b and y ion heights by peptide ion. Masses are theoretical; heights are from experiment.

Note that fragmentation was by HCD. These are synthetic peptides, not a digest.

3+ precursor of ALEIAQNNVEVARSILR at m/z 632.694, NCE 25
185.128(25) [b2]
314.171(24) [b3]
407.767(1) [y7²⁺]
427.255(8) [b4]
472.288(2) [y8²⁺]
498.292(4) [b5]
521.822(1) [y9²⁺]
578.844(5) [y10²⁺]
626.351(2) [b6]
635.865(22) [y11²⁺]
699.894(42) [y12²⁺]
735.413(100) [y13²⁺]
791.955(57) [y14²⁺]
856.476(68) [y15²⁺]

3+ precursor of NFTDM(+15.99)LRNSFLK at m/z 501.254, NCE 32
147.113(54) [y1]
260.197(21) [y2]
262.119(10) [b2]
382.724(6) [y6²⁺]
407.265(3) [y3]
439.266(12) [y7²⁺]
494.297(5) [y4]
512.784(23) [y8²⁺]
570.298(84) [y9²⁺]
608.340(7) [y5]
620.821(100) [y10²⁺]
694.356(16) [y11²⁺]
764.441(2) [y6]
877.525(2) [y7]

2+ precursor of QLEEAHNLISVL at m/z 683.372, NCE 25
132.102(21) [y1]
231.170(58) [y2]
242.150(18) [b2]
318.202(37) [y3]
371.193(5) [b3]
411.691(5) [b7²⁺]
431.286(11) [y4]
468.233(58) [b8²⁺]
524.775(58) [b9²⁺]
568.291(95) [b10²⁺]
617.825(18) [b11²⁺]
708.331(5) [b6]
795.472(3) [y7]
822.374(8) [b7]
866.509(5) [y8]
935.458(45) [b8]
995.552(5) [y9]
1048.542(100) [b9]
1124.595(29) [y10]
1135.574(50) [b10]
1234.643(8) [b11]